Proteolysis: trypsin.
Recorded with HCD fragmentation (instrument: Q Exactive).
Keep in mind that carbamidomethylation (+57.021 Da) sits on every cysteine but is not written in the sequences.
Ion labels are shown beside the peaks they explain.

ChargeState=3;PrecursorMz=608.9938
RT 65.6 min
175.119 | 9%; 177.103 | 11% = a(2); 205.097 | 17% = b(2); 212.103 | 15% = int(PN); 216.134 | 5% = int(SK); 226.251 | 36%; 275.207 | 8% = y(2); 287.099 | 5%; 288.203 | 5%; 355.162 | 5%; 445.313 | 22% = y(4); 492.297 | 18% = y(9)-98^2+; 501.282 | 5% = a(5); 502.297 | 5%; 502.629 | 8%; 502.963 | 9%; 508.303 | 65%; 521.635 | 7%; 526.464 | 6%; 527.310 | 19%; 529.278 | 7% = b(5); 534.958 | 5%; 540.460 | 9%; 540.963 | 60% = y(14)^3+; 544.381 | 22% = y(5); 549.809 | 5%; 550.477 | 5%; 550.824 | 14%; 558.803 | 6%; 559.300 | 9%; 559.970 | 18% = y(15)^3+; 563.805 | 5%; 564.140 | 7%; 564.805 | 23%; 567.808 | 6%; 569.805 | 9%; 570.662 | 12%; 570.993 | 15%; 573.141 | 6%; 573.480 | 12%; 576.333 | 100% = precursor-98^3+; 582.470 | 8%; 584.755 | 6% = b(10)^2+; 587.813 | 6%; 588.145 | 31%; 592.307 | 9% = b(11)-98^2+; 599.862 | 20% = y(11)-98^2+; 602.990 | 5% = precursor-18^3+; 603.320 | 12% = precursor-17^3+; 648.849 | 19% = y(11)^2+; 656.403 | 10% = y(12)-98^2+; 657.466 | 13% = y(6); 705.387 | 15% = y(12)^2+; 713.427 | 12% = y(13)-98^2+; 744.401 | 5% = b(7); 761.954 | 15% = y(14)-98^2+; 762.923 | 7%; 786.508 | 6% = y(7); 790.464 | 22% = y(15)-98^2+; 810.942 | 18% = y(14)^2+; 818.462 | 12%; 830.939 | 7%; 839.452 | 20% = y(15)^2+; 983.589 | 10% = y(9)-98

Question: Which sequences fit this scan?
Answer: FGPNLSKS(+79.97)QELVGLKK, probability 0.98